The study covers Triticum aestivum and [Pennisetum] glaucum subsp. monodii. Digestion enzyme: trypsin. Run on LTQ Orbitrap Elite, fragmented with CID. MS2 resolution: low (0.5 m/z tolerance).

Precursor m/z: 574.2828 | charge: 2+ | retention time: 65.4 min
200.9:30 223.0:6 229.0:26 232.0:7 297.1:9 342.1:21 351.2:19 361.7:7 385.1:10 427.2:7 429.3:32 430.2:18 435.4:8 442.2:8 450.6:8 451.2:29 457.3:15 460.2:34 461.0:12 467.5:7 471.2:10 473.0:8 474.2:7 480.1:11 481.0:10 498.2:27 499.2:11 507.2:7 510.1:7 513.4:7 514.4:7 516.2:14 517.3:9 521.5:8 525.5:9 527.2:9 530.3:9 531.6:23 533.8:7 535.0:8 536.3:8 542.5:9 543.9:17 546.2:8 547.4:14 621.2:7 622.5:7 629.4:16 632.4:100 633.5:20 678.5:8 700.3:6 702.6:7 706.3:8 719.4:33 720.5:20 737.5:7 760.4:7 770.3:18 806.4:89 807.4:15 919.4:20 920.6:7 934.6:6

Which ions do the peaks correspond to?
{"232.0": "y2 +GR", "632.4": "y6", "719.4": "y7 +S", "806.4": "y8 +S", "919.4": "y9 +L", "460.2": "y9^2", "229.0": "b2 +DL", "342.1": "b3 +L", "429.3": "b4 +S", "516.2": "b5 +S", "700.3": "b7 +PS", "498.2": "b5-18", "200.9": "a2", "499.2": "b5-18 iso1", "633.5": "y6 iso1", "720.5": "y7 iso1", "807.4": "y8 iso1"}

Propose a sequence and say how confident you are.
DLLSSPSSEGR, probability 99%

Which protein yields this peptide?
Ubiquitin carboxyl-terminal hydrolase (CAMPLR22A2D_LOCUS1139, A0A7H4LD53, Triticum aestivum), residues 701 to 711; number of other genes with the same peptide: 3.